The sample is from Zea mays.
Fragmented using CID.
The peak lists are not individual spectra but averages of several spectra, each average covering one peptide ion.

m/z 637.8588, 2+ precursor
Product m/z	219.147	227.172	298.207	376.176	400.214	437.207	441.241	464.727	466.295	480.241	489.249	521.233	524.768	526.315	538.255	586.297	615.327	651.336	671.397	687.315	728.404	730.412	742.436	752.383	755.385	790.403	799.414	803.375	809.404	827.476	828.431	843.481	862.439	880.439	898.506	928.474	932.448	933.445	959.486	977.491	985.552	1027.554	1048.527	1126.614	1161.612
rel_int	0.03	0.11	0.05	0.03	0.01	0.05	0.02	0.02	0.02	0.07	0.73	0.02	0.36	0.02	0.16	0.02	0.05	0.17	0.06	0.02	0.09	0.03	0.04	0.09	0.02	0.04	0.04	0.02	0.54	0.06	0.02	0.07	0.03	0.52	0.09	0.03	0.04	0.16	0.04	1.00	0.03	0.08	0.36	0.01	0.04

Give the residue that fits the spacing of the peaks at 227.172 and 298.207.
The two peaks differ by 71.035; this matches alanine (A), residue mass 71.037.

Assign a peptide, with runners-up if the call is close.
  LLAPAGTLTFDR	99%

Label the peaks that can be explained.
m/z 227.17: b2
m/z 298.21: b3
m/z 437.21: y3
m/z 466.30: b5
m/z 480.24: y9-H2O^2
m/z 489.25: y9^2
m/z 521.23: y4-NH3
m/z 524.77: y10^2
m/z 538.26: y4
m/z 651.34: y5
m/z 752.38: y6
m/z 809.40: y7
m/z 880.44: y8
m/z 959.49: y9-H2O
m/z 977.49: y9
m/z 985.55: b10
m/z 1048.53: y10
m/z 1161.61: y11

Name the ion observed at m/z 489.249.
The peak at m/z 489.249 is the ion y9^2, which here means the last 9 residues (PAGTLTFDR), charge 2+.